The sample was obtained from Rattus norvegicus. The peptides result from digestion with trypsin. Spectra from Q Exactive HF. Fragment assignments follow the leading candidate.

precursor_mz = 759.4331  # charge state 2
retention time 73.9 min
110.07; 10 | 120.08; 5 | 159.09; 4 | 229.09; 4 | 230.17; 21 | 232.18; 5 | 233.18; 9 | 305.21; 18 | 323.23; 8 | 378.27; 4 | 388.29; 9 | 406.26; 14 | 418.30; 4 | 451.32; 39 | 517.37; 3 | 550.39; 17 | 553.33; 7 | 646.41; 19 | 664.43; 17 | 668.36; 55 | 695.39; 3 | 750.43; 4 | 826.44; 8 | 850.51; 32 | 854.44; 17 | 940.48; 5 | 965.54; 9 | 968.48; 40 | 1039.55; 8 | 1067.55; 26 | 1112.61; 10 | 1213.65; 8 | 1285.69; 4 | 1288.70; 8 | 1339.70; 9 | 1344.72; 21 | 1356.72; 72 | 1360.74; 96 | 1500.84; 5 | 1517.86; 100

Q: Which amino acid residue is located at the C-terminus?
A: K, lysine.

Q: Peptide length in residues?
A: A total of 7 residues.

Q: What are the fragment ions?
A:
120.08: imm. F
159.09: imm. W
305.21: intact tag
378.27: a1
406.26: b1
451.32: y1
550.39: y2
553.33: b2
664.43: y3
668.36: b3
750.43: p-H2O²⁺
826.44: a4
850.51: y4
854.44: b4
940.48: a5
965.54: y5
968.48: b5
1039.55: a6
1067.55: b6
1112.61: y6
1517.86: p

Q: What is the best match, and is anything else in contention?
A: [TMTpro]-TFDWNVK[TMTpro] (confidence 99%)

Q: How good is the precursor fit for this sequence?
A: A theoretical m/z of 759.4340 puts the error at -1.2 ppm.

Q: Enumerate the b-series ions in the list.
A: b1, b2, b3, b4, b5 and b6.

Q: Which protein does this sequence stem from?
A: Signal peptidase complex subunit 3 (Spcs3, Q568Z4), residues 77 to 83 (shared; other genes: 1).